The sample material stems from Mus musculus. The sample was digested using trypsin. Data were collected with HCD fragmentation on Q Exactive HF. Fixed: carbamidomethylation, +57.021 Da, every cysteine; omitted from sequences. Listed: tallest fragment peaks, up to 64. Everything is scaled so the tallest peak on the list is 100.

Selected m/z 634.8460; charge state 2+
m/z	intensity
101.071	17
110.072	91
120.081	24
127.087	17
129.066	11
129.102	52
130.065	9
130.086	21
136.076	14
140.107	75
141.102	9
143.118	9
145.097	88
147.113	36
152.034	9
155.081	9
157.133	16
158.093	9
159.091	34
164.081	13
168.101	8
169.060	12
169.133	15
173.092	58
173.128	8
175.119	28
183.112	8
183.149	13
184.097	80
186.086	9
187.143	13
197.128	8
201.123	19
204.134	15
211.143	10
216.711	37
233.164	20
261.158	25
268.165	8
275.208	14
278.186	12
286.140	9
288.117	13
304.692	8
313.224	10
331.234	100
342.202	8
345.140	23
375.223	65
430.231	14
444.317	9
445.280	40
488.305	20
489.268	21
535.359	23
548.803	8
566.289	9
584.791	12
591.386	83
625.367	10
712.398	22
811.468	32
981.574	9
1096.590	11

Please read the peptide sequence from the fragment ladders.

For the precursor at m/z 634.8460 in charge state 2+, the neutral mass is 1267.677 Da.

Here is the y series, read from the C-terminus and starting from water plus a proton (19.018):
y1 147.113: +128.095 = K
y? 375.223: +228.110 = a gap that fits D + L/I, or E + V, or M + P (order open)
y? 488.305: +113.082 = L/I
y? 625.367: +137.062 = H
y? 712.398: +87.031 = S
y? 811.468: +99.070 = V
y? 981.574: +170.106 = a gap that fits A + V, or G + L/I (order open)
y? 1096.590: +115.016 = D
Interval from the last y ion to the full peptide (MH+): 172.09 = a gap that fits A + T (order open)

Starting from a proton (1.007), the b series reads from the N-terminus:
b2 173.092: +172.085 = a gap that fits A + T (order open)
b3 288.117: +115.025 = D
b4 345.140: +57.023 = G

Joining the ladders at b 345.140 and y 811.468: 113.08 = L/I

These steps get as far as [gap 172.085]DGLVSHL[gap 228.110]K, leaving the gaps open. Leu and Ile weigh the same, so both are written L.

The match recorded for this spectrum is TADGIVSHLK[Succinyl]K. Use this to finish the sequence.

The gap of 172.085 is TA, calculated 172.085.
The gap of 228.110 is K[Succinyl], calculated 228.111.
Its calculated mass is 1267.677 Da, and the precursor gives 1267.677.

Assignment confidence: 99%
Fragment matches: 147.113 y1, 375.223 y2, 488.305 y3, 625.367 y4, 712.398 y5, 811.468 y6, 981.574 y8, 1096.590 y9, 548.803 y9^2+, 173.092 b2, 288.117 b3, 345.140 b4, 129.102 y1-18, 130.086 y1-17, 155.081 b2-18, 145.097 a2, 286.140 int. DGI, 566.289 int. SHLK[Succinyl], 110.072 H immonium